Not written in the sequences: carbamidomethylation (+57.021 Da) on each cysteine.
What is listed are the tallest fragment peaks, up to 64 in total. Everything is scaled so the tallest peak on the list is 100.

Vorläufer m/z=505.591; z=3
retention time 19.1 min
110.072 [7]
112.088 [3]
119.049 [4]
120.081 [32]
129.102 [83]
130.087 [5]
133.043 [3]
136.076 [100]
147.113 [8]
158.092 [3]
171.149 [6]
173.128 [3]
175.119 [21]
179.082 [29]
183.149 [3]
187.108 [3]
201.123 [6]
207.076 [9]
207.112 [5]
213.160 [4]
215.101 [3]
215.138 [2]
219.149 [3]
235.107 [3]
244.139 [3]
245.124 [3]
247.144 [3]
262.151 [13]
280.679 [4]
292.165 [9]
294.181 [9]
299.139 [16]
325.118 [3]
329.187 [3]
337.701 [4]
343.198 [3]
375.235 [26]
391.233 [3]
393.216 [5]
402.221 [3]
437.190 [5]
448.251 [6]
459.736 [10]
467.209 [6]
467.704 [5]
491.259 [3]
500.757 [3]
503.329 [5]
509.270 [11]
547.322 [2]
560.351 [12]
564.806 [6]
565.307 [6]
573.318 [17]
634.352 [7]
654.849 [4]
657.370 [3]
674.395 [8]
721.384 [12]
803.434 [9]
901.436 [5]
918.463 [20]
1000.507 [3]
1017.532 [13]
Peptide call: [Carbamyl]-YYKVDENGKISR
Probability correct: 99%
Formula: C66H103N19O22 | Monoisotopic mass: 1513.7525 Da | Matched intensity: 62% | Organism: Homo sapiens
Fragment assignments:
112.09 → R-NH3 immonium
136.08 → Y immonium
158.09 → y1-NH3+
173.13 → int IS-CO
175.12 → y1+
179.08 → a1+
187.11 → int VD-CO
201.12 → int IS
207.08 → b1+
215.10 → int VD
244.14 → y2-H2O+
245.12 → y2-NH3+
262.15 → y2+
280.68 → y5++
292.17 → int YK
329.19 → y6-NH3++
337.70 → y6++
343.20 → int KVD
375.24 → y3+
391.23 → int YKV
393.22 → y7-H2O++
402.22 → y7++
459.74 → y8++
500.76 → y9-NH3++
503.33 → y4+
509.27 → y9++
560.35 → y5+
564.81 → y10-NH3++
565.31 → y10-NH3++ iso1
573.32 → y10++
654.85 → y11++
657.37 → y6-NH3+
674.40 → y6+
803.43 → y7+
901.44 → y8-NH3+
918.46 → y8+
1000.51 → y9-NH3+
1017.53 → y9+

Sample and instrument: Material from Homo sapiens was analysed. Sample details: material: lung tissue; clinical group: lung squamous cell carcinoma tumor; method: label-free LC-MS/MS, Q Exactive, basic reversed-phase fractionation; fraction: bRPLC fraction 08. enzyme=trypsin. Fragmentation was carried out by HCD.